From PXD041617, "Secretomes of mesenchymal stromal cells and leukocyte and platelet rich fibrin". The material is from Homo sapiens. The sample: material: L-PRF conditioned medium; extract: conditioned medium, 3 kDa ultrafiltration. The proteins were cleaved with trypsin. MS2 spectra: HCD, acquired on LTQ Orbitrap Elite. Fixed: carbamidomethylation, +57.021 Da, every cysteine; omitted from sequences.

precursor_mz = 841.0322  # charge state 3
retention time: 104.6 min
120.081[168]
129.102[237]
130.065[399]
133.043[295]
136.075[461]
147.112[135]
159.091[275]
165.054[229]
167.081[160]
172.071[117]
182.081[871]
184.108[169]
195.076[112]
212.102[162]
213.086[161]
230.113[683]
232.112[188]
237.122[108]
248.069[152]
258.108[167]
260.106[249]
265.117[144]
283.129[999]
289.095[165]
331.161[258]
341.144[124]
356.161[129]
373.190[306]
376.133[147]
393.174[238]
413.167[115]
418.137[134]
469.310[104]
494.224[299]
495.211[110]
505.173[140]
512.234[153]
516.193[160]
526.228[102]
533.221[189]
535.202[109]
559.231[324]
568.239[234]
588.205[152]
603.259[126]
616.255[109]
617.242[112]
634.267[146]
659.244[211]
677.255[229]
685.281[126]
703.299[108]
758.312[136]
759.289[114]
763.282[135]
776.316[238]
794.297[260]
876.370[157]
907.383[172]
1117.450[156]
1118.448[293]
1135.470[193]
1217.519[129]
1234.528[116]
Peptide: QMLCTCLGNGVSCQETAVTQTY
Match probability: 0.99
Modified residues: only the fixed ones; Elemental formula: C101H165N29O38S4; Bonds covered: 11 of 21; Protein: Fibronectin (FN1, P02751); Residues: 330-351; Taxon: Homo sapiens; Neutral mass: 2520.075 Da; Termini: one end was not made by the enzyme; Order taken from the database: Q1-M2, G8-G10, S12-V18, T19-Q20
Peaks accounted for: 182.081 -> y1, 283.129 -> y2, 512.234 -> y4, 260.106 -> b2, 373.190 -> b3, 533.221 -> b4, 634.267 -> b5, 794.297 -> b6, 907.383 -> b7, 1135.470 -> b10, 1234.528 -> b11, 265.117 -> y2-18, 393.174 -> y3-18, 494.224 -> y4-18, 495.211 -> y4-17, 356.161 -> b3-17, 516.193 -> b4-17, 616.255 -> b5-18, 617.242 -> b5-17, 1117.450 -> b10-18, 1118.448 -> b10-17, 1217.519 -> b11-17, 232.112 -> a2, 172.071 -> int. GN, 212.102 -> int. TQ-18, 230.113 -> int. TQ, 248.069 -> int. SC, 258.108 -> int. QE, 289.095 -> int. CQ, 331.161 -> int. TQT, 418.137 -> int. CQE, 505.173 -> int. SCQE, 535.202 -> int. LCTC, 133.043 -> imm(C(cam)), 136.075 -> imm(Y)